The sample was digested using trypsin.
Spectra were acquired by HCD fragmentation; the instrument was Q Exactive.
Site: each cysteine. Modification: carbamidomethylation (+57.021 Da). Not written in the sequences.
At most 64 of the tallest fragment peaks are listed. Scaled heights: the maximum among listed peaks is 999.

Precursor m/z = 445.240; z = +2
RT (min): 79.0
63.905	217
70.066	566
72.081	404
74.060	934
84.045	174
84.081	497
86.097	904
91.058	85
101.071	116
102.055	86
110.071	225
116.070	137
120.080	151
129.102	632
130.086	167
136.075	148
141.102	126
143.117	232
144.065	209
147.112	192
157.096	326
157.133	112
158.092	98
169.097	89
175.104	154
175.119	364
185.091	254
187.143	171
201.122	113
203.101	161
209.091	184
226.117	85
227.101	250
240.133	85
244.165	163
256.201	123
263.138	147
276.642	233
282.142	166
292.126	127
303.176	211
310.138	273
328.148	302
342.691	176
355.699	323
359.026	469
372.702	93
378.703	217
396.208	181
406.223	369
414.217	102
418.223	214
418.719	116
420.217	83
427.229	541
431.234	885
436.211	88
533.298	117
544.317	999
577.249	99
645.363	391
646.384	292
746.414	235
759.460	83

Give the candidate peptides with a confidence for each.
[+42.0106]-TTTLQQR (very high, 99%)

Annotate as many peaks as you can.
ion	m/z
y4	544.317
immonium T	74.060
immonium L/I	86.097
y3	431.234
y5	645.363
y1	175.119
b3-H2O	328.148
b2-H2O	227.101
y6	746.414
y2	303.176
b1	144.065
immonium Q-NH3	84.045
a1	116.070
immonium Q	101.071
y1-NH3	158.092

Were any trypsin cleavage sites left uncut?
No.

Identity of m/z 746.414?
At m/z 746.414 the ion is y6, which denotes the last 6 residues (TTLQQR), charge 1+.